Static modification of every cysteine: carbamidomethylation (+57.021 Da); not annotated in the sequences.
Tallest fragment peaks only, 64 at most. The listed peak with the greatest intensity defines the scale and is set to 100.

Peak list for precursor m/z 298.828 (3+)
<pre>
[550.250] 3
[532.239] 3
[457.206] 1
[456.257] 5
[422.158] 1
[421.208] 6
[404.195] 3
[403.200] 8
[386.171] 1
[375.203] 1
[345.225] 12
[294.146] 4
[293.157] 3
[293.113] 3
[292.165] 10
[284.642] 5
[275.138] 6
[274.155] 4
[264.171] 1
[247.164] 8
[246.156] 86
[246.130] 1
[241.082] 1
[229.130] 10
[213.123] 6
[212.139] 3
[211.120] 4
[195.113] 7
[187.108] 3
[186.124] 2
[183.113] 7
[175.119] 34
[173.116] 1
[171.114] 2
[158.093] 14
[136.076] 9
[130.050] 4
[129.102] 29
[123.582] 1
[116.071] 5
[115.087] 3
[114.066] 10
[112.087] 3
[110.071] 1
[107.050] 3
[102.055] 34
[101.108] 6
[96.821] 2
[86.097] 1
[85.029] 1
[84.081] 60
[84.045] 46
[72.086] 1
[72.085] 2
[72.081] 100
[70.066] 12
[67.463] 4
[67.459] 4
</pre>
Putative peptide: KYEEVAR
Confidence: secure
Modifications: none; Calculated monoisotopic mass: 893.4607 Da; Matched intensity: 77%; Neutral mass: 893.462 Da
Marked peaks: y1 +R (175.12), y2 +A (246.16), y2++ (123.58), y3 +V (345.23), y3++ (173.12), b2 +KY (292.17), b3 +E (421.21), b4 +E (550.25), y1-NH3 (158.09), y2-NH3 (229.13), y4-H2O (456.26), b2-H2O (274.16), b2-NH3 (275.14), b3-H2O (403.20), b4-H2O (532.24), a1 (101.11), a2 (264.17), int VA (171.11), int YE (293.11), int YEE (422.16), V immonium (72.08), E-H2O immonium (84.05), K-NH3 immonium (84.08), E immonium (102.06), R-NH3 immonium (112.09), Y immonium (136.08)

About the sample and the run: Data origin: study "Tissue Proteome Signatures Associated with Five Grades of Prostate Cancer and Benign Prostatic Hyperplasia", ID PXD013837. Sample species: Homo sapiens. Sample details: material: prostate tissue; clinical group: benign prostatic hyperplasia. The peptides come from proteins digested with trypsin. Peptides were fragmented with HCD and the spectra were recorded on Q Exactive.